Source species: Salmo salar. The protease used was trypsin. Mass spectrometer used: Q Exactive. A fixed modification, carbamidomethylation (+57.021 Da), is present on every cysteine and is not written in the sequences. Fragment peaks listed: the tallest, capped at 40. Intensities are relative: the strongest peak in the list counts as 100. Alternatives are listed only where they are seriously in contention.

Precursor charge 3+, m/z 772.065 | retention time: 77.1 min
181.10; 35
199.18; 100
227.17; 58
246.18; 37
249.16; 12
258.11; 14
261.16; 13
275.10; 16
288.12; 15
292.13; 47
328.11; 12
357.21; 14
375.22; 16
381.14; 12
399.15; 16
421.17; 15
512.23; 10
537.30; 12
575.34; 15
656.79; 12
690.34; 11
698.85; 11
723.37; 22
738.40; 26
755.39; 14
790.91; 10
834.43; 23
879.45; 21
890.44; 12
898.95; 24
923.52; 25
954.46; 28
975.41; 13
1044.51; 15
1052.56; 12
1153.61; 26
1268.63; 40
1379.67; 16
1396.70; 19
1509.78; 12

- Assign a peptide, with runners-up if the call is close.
  LLYQESALQDTEGKYTVEVK
Match confidence: 0.99

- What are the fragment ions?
  199.18 -> a2; 227.17 -> b2; 292.13 -> int YQ; 1268.63 -> y11; 246.18 -> y2; 954.46 -> y17-NH3++; 1153.61 -> y10; 738.40 -> y6; 923.52 -> y8; 898.95 -> y16++; 834.43 -> y15++; 1396.70 -> y12; 375.22 -> y3; 1379.67 -> y12-NH3; 575.34 -> y5; 1044.51 -> y18++; 421.17 -> int YQE; 288.12 -> int ESA; 755.39 -> y13++; 357.21 -> y3-H2O; 258.11 -> int QE; 1052.56 -> y9; 890.44 -> y16-NH3++; 1509.78 -> y13; 698.85 -> y12++; 690.34 -> y12-NH3++; 790.91 -> y14++

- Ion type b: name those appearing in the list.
  b2.